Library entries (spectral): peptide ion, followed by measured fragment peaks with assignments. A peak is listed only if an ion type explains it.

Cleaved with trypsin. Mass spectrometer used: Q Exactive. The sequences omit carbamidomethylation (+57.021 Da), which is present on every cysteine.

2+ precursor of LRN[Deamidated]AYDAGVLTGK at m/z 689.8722
147.112	70	y1
186.122	8	y2-H2O
187.107	7	y2-NH3
204.133	46	y2
215.138	17	int LT
253.164	14	b2-NH3
270.191	7	b2
305.180	65	y3
385.217	100	b3
418.264	27	y4
645.390	8	y7
734.343	33	b6
862.393	16	b8
933.477	16	a9
961.467	39	b9
994.513	29	y10
1074.553	30	b10
Posterior probability: 0.99